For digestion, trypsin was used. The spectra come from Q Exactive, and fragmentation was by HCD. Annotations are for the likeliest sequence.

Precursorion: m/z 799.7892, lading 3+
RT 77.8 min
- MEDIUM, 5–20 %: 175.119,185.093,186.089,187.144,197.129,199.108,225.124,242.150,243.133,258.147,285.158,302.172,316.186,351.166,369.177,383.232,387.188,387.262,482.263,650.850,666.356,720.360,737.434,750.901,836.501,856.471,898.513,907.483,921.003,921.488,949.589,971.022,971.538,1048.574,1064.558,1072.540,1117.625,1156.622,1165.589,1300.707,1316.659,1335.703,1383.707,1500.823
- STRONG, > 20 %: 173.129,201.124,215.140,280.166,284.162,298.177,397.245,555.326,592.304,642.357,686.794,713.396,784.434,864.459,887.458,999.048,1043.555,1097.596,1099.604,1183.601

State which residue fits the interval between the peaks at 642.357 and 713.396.
With a residue mass of 71.037, alanine (A) matches the gap of 71.039.

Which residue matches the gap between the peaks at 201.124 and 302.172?
The observed gap, 101.048, agrees with the residue mass of threonine (T), 101.048.

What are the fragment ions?
y1 +R	175.119
y5	555.326
y6 +S	642.357
y7 +A	713.396
y8 +A	784.434
y11 +AEL	1097.596
y17++	921.003
y19++ +GV	999.048
y20++ +V	1048.574
b2 +TV	201.124
b3 +T	302.172
b14	1500.823
b14++	750.901
b3-H2O	284.162
b4-H2O	383.232
a2	173.129
internal TVG	258.147
internal SPPS	369.177

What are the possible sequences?
TVTVGVEYRPVVAELAASPPSVR (prob. 0.99)

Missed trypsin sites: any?
None were missed.

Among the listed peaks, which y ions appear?
y1, y5, y6, y7, y8, y11, y17, y19 and y20.